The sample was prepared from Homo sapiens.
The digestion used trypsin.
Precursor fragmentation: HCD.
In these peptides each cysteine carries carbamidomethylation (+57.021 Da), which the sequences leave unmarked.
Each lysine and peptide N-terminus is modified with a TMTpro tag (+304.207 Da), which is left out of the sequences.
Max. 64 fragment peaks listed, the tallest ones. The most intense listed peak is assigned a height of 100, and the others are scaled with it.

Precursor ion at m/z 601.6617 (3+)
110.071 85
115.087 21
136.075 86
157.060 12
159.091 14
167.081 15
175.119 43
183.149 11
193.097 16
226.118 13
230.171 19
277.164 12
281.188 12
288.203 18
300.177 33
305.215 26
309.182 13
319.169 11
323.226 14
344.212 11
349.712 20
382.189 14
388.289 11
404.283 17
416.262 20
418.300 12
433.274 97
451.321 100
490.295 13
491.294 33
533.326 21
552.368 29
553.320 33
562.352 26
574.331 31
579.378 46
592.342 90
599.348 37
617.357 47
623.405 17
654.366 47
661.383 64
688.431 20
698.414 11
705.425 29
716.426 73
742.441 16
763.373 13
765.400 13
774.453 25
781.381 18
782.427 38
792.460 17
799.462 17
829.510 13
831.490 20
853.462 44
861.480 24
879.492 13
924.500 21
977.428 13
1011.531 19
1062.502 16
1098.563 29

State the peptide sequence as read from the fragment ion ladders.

The precursor's neutral mass is 1801.963 Da, given m/z 601.6617 and charge 3+.

From the C-terminus, the y series, with water plus one proton (19.018) as its origin:
y1 175.119: +156.101 = R
y2 288.203: +113.084 = L/I
y3 416.262: +128.059 = Q
y4 553.320: +137.058 = H
y5 654.366: +101.046 = T
y6 782.427: +128.061 = Q
y7 853.462: +71.035 = A
y8 924.500: +71.038 = A
y9 1011.531: +87.031 = S
y10 1098.563: +87.032 = S
Spacing between the final y ion and MH+: 704.41 = an unresolved gap

b ladder, starting at 1.007 for a proton, read from the N-terminus:
b1 491.294: +490.287 = W with the terminal +304.21
b2 592.342: +101.048 = T
b3 705.425: +113.083 = L/I
b4 792.460: +87.035 = S
b5 879.492: +87.032 = S

It matches WTLSSAAQTHQLR, which is 1801.976 Da by calculation. Note that the steps do not separate L from I.

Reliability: high
Marked peaks: b(2) (592.342); Imm-H (110.071); y(5) (654.366); y(7) (853.462); y(1) (175.119); y(6) (782.427); y(4) (553.320); b(1) (491.294); b(2)-H2O (574.331); b(3) (705.425); y(10) (1098.563); whole tag (305.215); b(4)-H2O (774.453); b(5)-H2O (861.480); y(8) (924.500); y(3) (416.262); y(9) (1011.531); y(2) (288.203); b(4) (792.460); Imm-W (159.091); y(6)-NH3 (765.400); b(5) (879.492); y(4)++ (277.164)